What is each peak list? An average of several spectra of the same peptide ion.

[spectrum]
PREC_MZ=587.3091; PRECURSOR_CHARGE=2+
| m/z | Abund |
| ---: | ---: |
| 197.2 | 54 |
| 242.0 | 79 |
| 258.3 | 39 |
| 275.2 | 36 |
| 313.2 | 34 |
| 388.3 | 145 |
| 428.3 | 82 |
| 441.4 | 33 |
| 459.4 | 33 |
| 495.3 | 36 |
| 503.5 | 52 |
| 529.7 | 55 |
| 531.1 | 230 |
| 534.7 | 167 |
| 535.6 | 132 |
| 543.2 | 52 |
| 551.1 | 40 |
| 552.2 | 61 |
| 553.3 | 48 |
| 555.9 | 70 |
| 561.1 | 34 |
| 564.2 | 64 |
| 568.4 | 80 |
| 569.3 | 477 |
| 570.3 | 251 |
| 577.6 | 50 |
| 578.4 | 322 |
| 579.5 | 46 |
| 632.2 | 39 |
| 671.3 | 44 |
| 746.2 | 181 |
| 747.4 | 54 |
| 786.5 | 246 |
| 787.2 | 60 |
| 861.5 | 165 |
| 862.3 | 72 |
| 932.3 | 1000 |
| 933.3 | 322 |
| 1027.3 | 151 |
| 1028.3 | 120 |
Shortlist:
1. LKADNEDIQK (99%)
Chemical formula: C49H84N14O19
Bonds covered: 9 of 9
Protein match: Tropomyosin (cdc8, Q02088)
Position in protein: 69-78
Organism: Schizosaccharomyces pombe
Assignments:
242.0	b2
275.2	y2
313.2	b3
388.3	y3
428.3	b4
531.1	y9^2+
578.4	precursor-H2O^2+
632.2	y5
671.3	b6
746.2	y6
786.5	b7
861.5	y7
932.3	y8
933.3	y8 isotope
1027.3	b9
1028.3	b9 isotope

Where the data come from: Source species: Schizosaccharomyces pombe. Fragmentation | CID. Expect fragment mass errors of up to 0.5 m/z.